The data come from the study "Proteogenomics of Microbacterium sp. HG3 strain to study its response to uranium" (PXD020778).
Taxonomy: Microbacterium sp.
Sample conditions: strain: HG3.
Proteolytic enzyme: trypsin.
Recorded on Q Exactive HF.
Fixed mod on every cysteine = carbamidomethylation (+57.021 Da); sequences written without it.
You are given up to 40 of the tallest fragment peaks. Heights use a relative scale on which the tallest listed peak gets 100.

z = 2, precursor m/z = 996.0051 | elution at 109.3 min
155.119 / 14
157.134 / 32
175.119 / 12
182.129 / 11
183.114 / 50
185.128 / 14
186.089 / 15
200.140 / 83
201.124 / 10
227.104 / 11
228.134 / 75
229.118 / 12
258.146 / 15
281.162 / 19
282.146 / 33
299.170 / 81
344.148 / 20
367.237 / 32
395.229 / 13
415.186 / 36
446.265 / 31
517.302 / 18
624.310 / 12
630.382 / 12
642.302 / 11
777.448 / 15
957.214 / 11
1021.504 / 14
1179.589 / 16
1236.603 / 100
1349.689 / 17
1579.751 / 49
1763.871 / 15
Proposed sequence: QVAIN[Deamidated]DIGSAEDFLAAVEK (confidence 98%)
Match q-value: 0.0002; Observed mass: 1989.996 Da
Assigned peaks:
1236.603	y(12)
200.140	a(2)
299.170	b(3)
228.134	b(2)
1579.751	y(15)
415.186	internal AIN[Deamidated]D
282.146	b(3)-NH3
157.134	internal AI-CO
446.265	y(4)
281.162	b(3)-H2O
517.302	y(5)
1349.689	y(13)
1179.589	y(11)
777.448	y(7)
258.146	y(2)-H2O
1763.871	y(17)
1021.504	y(9)
185.128	internal AI
395.229	b(4)-NH3
229.118	internal IN[Deamidated]
630.382	y(6)
624.310	b(6)-H2O
642.302	b(6)
201.124	internal IN[Deamidated]-CO